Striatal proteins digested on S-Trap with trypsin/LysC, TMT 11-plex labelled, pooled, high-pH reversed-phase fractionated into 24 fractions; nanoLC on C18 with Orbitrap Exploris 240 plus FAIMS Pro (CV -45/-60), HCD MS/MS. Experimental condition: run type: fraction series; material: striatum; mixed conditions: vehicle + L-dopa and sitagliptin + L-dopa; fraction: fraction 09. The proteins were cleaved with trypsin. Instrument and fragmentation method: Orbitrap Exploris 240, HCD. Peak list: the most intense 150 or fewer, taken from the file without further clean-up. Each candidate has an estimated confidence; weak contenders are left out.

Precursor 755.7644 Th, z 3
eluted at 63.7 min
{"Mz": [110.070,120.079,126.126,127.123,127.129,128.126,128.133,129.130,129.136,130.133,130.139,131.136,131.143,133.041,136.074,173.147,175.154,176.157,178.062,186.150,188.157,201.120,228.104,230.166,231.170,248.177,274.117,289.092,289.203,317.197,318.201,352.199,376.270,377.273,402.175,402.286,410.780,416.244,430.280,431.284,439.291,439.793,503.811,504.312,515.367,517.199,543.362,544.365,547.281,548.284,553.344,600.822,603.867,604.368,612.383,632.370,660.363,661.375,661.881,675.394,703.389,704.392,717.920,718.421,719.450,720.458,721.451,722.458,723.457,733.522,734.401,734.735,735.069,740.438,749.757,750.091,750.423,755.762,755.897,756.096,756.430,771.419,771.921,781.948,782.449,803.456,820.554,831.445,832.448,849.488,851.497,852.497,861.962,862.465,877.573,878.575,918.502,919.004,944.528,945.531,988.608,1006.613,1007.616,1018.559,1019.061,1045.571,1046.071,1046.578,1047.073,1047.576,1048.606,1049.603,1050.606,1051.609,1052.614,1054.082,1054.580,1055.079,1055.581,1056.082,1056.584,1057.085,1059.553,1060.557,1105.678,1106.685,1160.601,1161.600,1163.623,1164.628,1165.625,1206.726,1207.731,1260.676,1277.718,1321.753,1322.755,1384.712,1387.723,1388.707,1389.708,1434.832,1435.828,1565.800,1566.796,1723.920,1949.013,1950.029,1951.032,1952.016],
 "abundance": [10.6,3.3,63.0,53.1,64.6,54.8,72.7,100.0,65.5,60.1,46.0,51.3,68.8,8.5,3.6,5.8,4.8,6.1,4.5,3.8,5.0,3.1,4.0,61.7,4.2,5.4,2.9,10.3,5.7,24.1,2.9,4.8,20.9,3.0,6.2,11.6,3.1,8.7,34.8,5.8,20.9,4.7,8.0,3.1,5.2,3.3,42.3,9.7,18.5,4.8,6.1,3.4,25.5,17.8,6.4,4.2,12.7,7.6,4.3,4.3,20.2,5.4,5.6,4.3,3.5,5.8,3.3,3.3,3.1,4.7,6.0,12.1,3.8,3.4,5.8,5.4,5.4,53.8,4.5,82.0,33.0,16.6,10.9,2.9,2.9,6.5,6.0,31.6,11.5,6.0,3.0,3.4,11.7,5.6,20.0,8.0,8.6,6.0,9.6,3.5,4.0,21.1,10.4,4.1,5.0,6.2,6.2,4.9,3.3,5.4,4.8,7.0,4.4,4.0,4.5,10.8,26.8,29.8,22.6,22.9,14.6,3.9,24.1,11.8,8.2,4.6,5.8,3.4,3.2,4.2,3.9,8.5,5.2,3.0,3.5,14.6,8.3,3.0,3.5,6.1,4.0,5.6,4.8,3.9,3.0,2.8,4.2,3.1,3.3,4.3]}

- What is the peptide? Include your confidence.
    (tmt)-SIIC(cam)QIDTVEGSK(tmt)K(tmt) (99%)

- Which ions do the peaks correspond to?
  126.126 = reporter ion | 127.123 = reporter ion | 127.129 = reporter ion | 128.126 = reporter ion | 128.133 = reporter ion | 129.130 = reporter ion | 129.136 = reporter ion | 130.133 = reporter ion | 130.139 = reporter ion | 131.136 = reporter ion | 131.143 = reporter ion | 133.041 = C(cam) immonium | 201.120 = int TV | 230.166 = intact tag | 231.170 = intact tag 13C | 274.117 = int IC(cam) | 289.092 = int C(cam)Q | 289.203 = a1 | 317.197 = b1 | 318.201 = b1 13C | 376.270 = y1 | 377.273 = y1 13C | 402.175 = int IC(cam)Q | 402.286 = a2 | 410.780 = y3²⁺ | 430.280 = b2 | 431.284 = b2 13C | 439.291 = y4²⁺ | 439.793 = y4²⁺ 13C | 503.811 = y5²⁺ | 504.312 = y5²⁺ 13C | 515.367 = a3 | 517.199 = int C(cam)QID | 543.362 = b3 | 544.365 = b3 13C | 553.344 = y6²⁺ | 603.867 = y7²⁺ | 604.368 = y7²⁺ 13C | 661.375 = y8²⁺ | 661.881 = y8²⁺ 13C | 675.394 = a4 | 703.389 = b4 | 704.392 = b4 13C | 717.920 = y9²⁺ | 718.421 = y9²⁺ 13C | 733.522 = y2 | 749.757 = prec-H2O³⁺ | 750.091 = prec-H2O³⁺ 13C | 750.423 = prec-H2O³⁺ 13C2 | 755.762 = prec³⁺ | 756.096 = prec³⁺ 13C | 756.430 = prec³⁺ 13C2 | 781.948 = y10²⁺ | 782.449 = y10²⁺ 13C | 803.456 = a5 | 820.554 = y3 | 831.445 = b5 | 832.448 = b5 13C | 861.962 = y11²⁺ | 862.465 = y11²⁺ 13C | 877.573 = y4 | 878.575 = y4 13C | 918.502 = y12²⁺ | 919.004 = y12²⁺ 13C | 944.528 = b6 | 945.531 = b6 13C | 988.608 = y5-H2O | 1006.613 = y5 | 1007.616 = y5 13C | 1059.553 = b7 | 1060.557 = b7 13C | 1105.678 = y6 | 1106.685 = y6 13C | 1160.601 = b8 | 1161.600 = b8 13C | 1206.726 = y7 | 1207.731 = y7 13C | 1321.753 = y8 | 1322.755 = y8 13C | 1388.707 = b10 | 1389.708 = b10 13C | 1434.832 = y9 | 1435.828 = y9 13C

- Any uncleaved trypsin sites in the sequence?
  Missed sites: 1, after K13.

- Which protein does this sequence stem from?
  Intermembrane lipid transfer protein VPS13A (Vps13a, Q5H8C4), residues 1969 to 1982.